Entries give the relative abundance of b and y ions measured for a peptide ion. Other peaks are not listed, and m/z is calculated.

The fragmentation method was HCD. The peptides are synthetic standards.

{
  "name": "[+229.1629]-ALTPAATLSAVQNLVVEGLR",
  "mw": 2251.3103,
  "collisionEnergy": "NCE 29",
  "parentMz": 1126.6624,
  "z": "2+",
  "ms2": [[175.119, 1.0, "y(1)+"], [301.207, 2.4, "b(1)+"], [345.224, 1.7, "y(3)+"], [414.291, 4.0, "b(2)+"], [474.267, 0.5, "y(4)+"], [515.339, 9.0, "b(3)+"], [573.336, 0.8, "y(5)+"], [672.404, 0.3, "y(6)+"], [683.429, 1.0, "b(5)+"], [754.466, 1.4, "b(6)+"], [785.488, 0.2, "y(7)+"], [855.514, 0.8, "b(7)+"], [869.497, 0.6, "y(17)++"], [899.531, 0.5, "y(8)+"], [968.598, 1.2, "b(8)+"], [1027.589, 0.9, "y(9)+"], [1055.630, 0.8, "b(9)+"], [1126.658, 100.0, "y(10)+"], [1197.695, 0.7, "y(11)+"], [1225.735, 1.0, "b(11)+"], [1284.727, 2.0, "y(12)+"], [1353.794, 0.3, "b(12)+"], [1397.811, 1.0, "y(13)+"], [1467.837, 0.3, "b(13)+"], [1498.859, 1.6, "y(14)+"], [1569.896, 1.3, "y(15)+"], [1580.921, 0.4, "b(14)+"], [1640.933, 0.6, "y(16)+"], [1679.989, 0.4, "b(15)+"], [1737.986, 9.9, "y(17)+"], [1839.033, 2.3, "y(18)+"], [1908.100, 0.4, "b(17)+"], [1952.118, 1.0, "y(19)+"]]
}

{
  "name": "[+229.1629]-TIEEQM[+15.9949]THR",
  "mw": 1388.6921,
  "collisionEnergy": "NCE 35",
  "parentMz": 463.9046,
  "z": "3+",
  "ms2": [[156.593, 10.0, "y(2)++"], [175.119, 54.0, "y(1)+"], [207.116, 10.0, "y(3)++"], [280.634, 9.0, "y(4)++"], [312.178, 39.0, "y(2)+"], [331.218, 50.0, "b(1)+"], [344.663, 6.0, "y(5)++"], [409.185, 3.0, "y(6)++"], [413.226, 62.0, "y(3)+"], [444.302, 100.0, "b(2)+"], [560.261, 21.0, "y(4)+"], [573.345, 71.0, "b(3)+"], [608.297, 4.0, "b(8)++"], [688.320, 6.0, "y(5)+"], [702.387, 31.0, "b(4)+"], [817.362, 3.0, "y(6)+"], [830.446, 9.0, "b(5)+"]]
}

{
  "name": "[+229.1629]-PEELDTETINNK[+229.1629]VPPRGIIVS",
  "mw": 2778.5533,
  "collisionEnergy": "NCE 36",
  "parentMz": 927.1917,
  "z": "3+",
  "ms2": [[205.118, 4.8, "y(2)+"], [456.266, 23.8, "b(2)+"], [585.308, 26.2, "b(3)+"], [644.409, 4.8, "y(6)+"], [647.924, 7.1, "y(10)++"], [698.392, 11.9, "b(4)+"], [704.945, 9.5, "y(11)++"], [741.462, 7.1, "y(7)+"], [761.967, 11.9, "y(12)++"], [813.419, 42.8, "b(5)+"], [818.509, 4.8, "y(13)++"], [838.515, 100.0, "y(8)+"], [869.033, 9.5, "y(14)++"], [914.467, 4.8, "b(6)+"], [921.996, 38.1, "b(12)++"], [937.583, 16.7, "y(9)+"], [971.530, 40.5, "b(13)++"], [984.078, 16.7, "y(16)++"], [1041.591, 2.4, "y(17)++"], [1043.509, 11.9, "b(7)+"], [1098.134, 4.8, "y(18)++"], [1144.557, 7.1, "b(8)+"], [1162.655, 2.4, "y(19)++"], [1257.641, 2.4, "b(9)+"], [1522.927, 2.4, "y(12)+"]]
}

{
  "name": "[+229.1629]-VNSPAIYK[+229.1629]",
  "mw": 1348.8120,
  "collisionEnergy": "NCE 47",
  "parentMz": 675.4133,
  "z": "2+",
  "ms2": [[329.239, 100.0, "b(1)+"], [376.276, 84.0, "y(1)+"], [443.282, 87.0, "b(2)+"], [530.314, 63.0, "b(3)+"], [539.339, 78.0, "y(2)+"], [627.366, 7.0, "b(4)+"], [652.423, 26.0, "y(3)+"], [698.403, 55.0, "b(5)+"], [723.460, 10.0, "y(4)+"], [811.488, 12.0, "b(6)+"], [820.513, 26.0, "y(5)+"], [907.545, 4.0, "y(6)+"], [1021.588, 3.0, "y(7)+"]]
}

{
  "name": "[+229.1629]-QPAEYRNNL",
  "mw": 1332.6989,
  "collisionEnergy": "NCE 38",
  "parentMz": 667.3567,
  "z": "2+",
  "ms2": [[358.229, 99.0, "b(1)+"], [487.766, 13.0, "b(6)++"], [516.289, 4.0, "y(4)+"], [526.319, 9.0, "b(3)+"], [544.788, 5.0, "b(7)++"], [601.809, 8.0, "b(8)++"], [655.361, 44.0, "b(4)+"], [679.352, 42.0, "y(5)+"], [808.395, 3.0, "y(6)+"], [818.425, 10.0, "b(5)+"], [879.432, 4.0, "y(7)+"], [976.485, 100.0, "y(8)+"]]
}

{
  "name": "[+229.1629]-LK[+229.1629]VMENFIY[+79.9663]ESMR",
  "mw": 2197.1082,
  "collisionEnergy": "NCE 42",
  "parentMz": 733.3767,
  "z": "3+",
  "ms2": [[175.119, 66.0, "y(1)+"], [306.159, 15.0, "y(2)+"], [343.254, 25.0, "b(1)+"], [350.760, 45.0, "b(2)++"], [393.191, 34.0, "y(3)+"], [400.294, 37.0, "b(3)++"], [465.814, 33.0, "b(4)++"], [522.234, 11.0, "y(4)+"], [530.335, 45.0, "b(5)++"], [587.357, 100.0, "b(6)++"], [660.891, 74.0, "b(7)++"], [700.512, 7.0, "b(2)+"], [717.433, 30.0, "b(8)++"], [765.264, 23.0, "y(5)+"], [838.948, 11.0, "b(9)++"], [878.348, 18.0, "y(6)+"], [1025.416, 10.0, "y(7)+"], [1139.459, 11.0, "y(8)+"], [1399.542, 5.0, "y(10)+"]]
}

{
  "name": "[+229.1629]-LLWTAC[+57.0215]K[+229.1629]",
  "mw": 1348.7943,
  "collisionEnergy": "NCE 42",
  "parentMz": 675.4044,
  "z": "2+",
  "ms2": [[343.254, 100.0, "b(1)+"], [376.276, 28.0, "y(1)+"], [456.338, 66.0, "b(2)+"], [536.306, 33.0, "y(2)+"], [607.344, 32.0, "y(3)+"], [642.418, 22.0, "b(3)+"], [708.391, 36.0, "y(4)+"], [743.465, 16.0, "b(4)+"], [814.502, 8.0, "b(5)+"], [894.471, 22.0, "y(5)+"], [974.533, 2.0, "b(6)+"], [1007.555, 13.0, "y(6)+"]]
}

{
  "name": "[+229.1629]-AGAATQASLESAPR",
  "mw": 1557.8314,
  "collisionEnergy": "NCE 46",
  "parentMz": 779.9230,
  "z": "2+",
  "ms2": [[175.119, 59.4, "y(1)+"], [272.172, 65.6, "y(2)+"], [301.207, 50.0, "b(1)+"], [343.209, 20.3, "y(3)+"], [358.229, 67.2, "b(2)+"], [380.203, 1.6, "y(7)++"], [429.266, 92.2, "b(3)+"], [430.241, 75.0, "y(4)+"], [500.303, 100.0, "b(4)+"], [559.283, 10.9, "y(5)+"], [601.351, 56.2, "b(5)+"], [672.367, 7.8, "y(6)+"], [729.409, 53.1, "b(6)+"], [759.400, 9.4, "y(7)+"], [800.446, 29.7, "b(7)+"], [830.437, 9.4, "y(8)+"], [887.478, 26.6, "b(8)+"], [958.495, 6.2, "y(9)+"], [1000.562, 4.7, "b(9)+"], [1059.543, 4.7, "y(10)+"], [1129.605, 4.7, "b(10)+"], [1130.580, 6.2, "y(11)+"], [1201.617, 1.6, "y(12)+"], [1258.639, 6.2, "y(13)+"]]
}

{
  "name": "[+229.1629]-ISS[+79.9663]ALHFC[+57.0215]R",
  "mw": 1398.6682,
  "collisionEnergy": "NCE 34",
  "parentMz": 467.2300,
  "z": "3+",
  "ms2": [[175.119, 17.0, "y(1)+"], [310.142, 83.0, "y(4)++"], [335.150, 18.0, "y(2)+"], [343.254, 13.0, "b(1)+"], [366.684, 5.0, "y(5)++"], [430.286, 3.0, "b(2)+"], [482.218, 100.0, "y(3)+"], [619.277, 44.0, "y(4)+"], [732.361, 3.0, "y(5)+"], [781.406, 1.0, "b(5)+"]]
}

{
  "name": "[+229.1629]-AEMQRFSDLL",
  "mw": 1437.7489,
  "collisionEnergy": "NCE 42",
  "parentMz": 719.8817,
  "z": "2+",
  "ms2": [[132.102, 5.0, "y(1)+"], [245.186, 6.0, "y(2)+"], [301.207, 22.0, "b(1)+"], [423.229, 20.0, "b(5)++"], [430.250, 55.0, "b(2)+"], [496.763, 4.0, "b(6)++"], [540.279, 7.0, "b(7)++"], [561.290, 53.0, "b(3)+"], [597.792, 100.0, "b(8)++"], [654.334, 5.0, "b(9)++"], [689.349, 26.0, "b(4)+"], [750.414, 4.0, "y(6)+"], [845.450, 1.0, "b(5)+"], [878.473, 3.0, "y(7)+"], [1009.514, 11.0, "y(8)+"], [1138.556, 5.0, "y(9)+"], [1194.578, 2.0, "b(8)+"]]
}

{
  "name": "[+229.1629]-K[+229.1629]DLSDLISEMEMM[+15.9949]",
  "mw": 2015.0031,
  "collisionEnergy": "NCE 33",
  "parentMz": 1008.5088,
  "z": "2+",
  "ms2": [[166.053, 34.0, "y(1)+"], [297.094, 44.0, "y(2)+"], [426.136, 3.0, "y(3)+"], [557.177, 5.0, "y(4)+"], [565.845, 35.0, "b(6)++"], [587.428, 7.0, "b(1)+"], [622.387, 48.0, "b(7)++"], [665.903, 22.0, "b(8)++"], [702.455, 15.0, "b(2)+"], [730.424, 92.0, "b(9)++"], [773.251, 3.0, "y(6)+"], [795.944, 40.0, "b(10)++"], [815.539, 4.0, "b(3)+"], [860.466, 100.0, "b(11)++"], [902.571, 3.0, "b(4)+"], [925.986, 15.0, "b(12)++"], [1017.598, 22.0, "b(5)+"], [1130.682, 18.0, "b(6)+"], [1243.766, 20.0, "b(7)+"], [1330.798, 5.0, "b(8)+"], [1459.841, 9.0, "b(9)+"], [1590.881, 5.0, "b(10)+"], [1719.924, 4.0, "b(11)+"]]
}

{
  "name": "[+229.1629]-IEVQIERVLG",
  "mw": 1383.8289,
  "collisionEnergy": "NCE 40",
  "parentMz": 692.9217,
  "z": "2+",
  "ms2": [[189.123, 14.0, "y(2)+"], [343.254, 52.0, "b(1)+"], [444.293, 48.0, "y(4)+"], [472.297, 68.0, "b(2)+"], [549.329, 50.0, "b(7)++"], [571.365, 57.0, "b(3)+"], [573.336, 4.0, "y(5)+"], [598.864, 13.0, "b(8)++"], [686.420, 13.0, "y(6)+"], [699.424, 100.0, "b(4)+"], [812.508, 30.0, "b(5)+"], [814.478, 13.0, "y(7)+"], [913.547, 40.0, "y(8)+"], [941.551, 22.0, "b(6)+"], [1042.589, 30.0, "y(9)+"]]
}

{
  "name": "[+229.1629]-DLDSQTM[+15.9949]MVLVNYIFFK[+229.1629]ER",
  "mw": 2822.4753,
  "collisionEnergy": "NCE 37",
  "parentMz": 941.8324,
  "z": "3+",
  "ms2": [[175.119, 52.0, "y(1)+"], [345.197, 50.0, "b(1)+"], [458.281, 10.0, "b(2)+"], [573.308, 100.0, "b(3)+"], [660.340, 38.0, "b(4)+"], [673.377, 16.0, "y(8)++"], [722.911, 20.0, "y(9)++"], [779.453, 22.0, "y(10)++"], [788.399, 46.0, "b(5)+"], [808.488, 24.0, "y(4)+"], [889.446, 48.0, "b(6)+"], [894.508, 16.0, "y(12)++"], [955.556, 44.0, "y(5)+"], [1036.482, 34.0, "b(7)+"], [1068.640, 32.0, "y(6)+"], [1231.704, 22.0, "y(7)+"], [1345.747, 52.0, "y(8)+"], [1444.815, 26.0, "y(9)+"], [1557.899, 18.0, "y(10)+"]]
}

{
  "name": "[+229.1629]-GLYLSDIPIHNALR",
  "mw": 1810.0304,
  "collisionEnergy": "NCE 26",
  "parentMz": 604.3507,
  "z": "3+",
  "ms2": [[175.119, 15.0, "y(1)+"], [287.192, 2.0, "b(1)+"], [288.203, 2.0, "y(2)+"], [305.675, 49.0, "y(5)++"], [359.240, 5.0, "y(3)+"], [362.217, 9.0, "y(6)++"], [400.276, 13.0, "b(2)+"], [410.743, 100.0, "y(7)++"], [467.285, 30.0, "y(8)++"], [473.283, 27.0, "y(4)+"], [563.339, 60.0, "b(3)+"], [568.315, 1.0, "y(10)++"], [610.342, 57.0, "y(5)+"]]
}